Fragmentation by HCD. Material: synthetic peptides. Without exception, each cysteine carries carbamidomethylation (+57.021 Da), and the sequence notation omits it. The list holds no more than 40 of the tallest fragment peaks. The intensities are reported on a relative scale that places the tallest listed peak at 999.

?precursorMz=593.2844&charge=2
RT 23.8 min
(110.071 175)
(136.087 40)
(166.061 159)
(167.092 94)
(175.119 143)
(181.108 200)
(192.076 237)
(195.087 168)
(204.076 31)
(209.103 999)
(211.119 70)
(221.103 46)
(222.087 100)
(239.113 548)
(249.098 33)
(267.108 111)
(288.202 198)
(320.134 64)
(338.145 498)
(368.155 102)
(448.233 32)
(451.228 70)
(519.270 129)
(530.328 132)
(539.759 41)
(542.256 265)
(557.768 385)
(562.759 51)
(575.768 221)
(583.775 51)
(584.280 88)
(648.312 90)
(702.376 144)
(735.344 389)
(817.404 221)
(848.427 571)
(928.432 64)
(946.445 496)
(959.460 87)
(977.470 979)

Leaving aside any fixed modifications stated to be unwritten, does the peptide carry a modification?
None.

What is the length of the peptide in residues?
10 residues.

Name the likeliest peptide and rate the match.
AHELSEACLR [99%]

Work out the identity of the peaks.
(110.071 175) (H immonium)
(136.087 40) (n/a)
(166.061 159) (n/a)
(167.092 94) (n/a)
(175.119 143) (y1)
(181.108 200) (a2)
(192.076 237) (n/a)
(195.087 168) (n/a)
(204.076 31) (n/a)
(209.103 999) (b2)
(211.119 70) (n/a)
(221.103 46) (n/a)
(222.087 100) (n/a)
(239.113 548) (internal-HE-CO)
(249.098 33) (internal-HE-H2O)
(267.108 111) (internal-HE)
(288.202 198) (y2)
(320.134 64) (b3-H2O)
(338.145 498) (b3)
(368.155 102) (n/a)
(448.233 32) (y3)
(451.228 70) (b4)
(519.270 129) (y4)
(530.328 132) (n/a)
(539.759 41) (n/a)
(542.256 265) (n/a)
(557.768 385) (y9^2+)
(562.759 51) (n/a)
(575.768 221) (n/a)
(583.775 51) (n/a)
(584.280 88) (p-H2O^2+)
(648.312 90) (y5)
(702.376 144) (n/a)
(735.344 389) (y6)
(817.404 221) (n/a)
(848.427 571) (y7)
(928.432 64) (n/a)
(946.445 496) (n/a)
(959.460 87) (y8-H2O)
(977.470 979) (y8)

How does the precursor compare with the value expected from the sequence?
Error in ppm: -5.5 (calculated m/z 593.2877).

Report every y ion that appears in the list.
y1, y2, y3, y4, y5, y6, y7, y8 and y9.

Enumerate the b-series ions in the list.
b2, b3 and b4.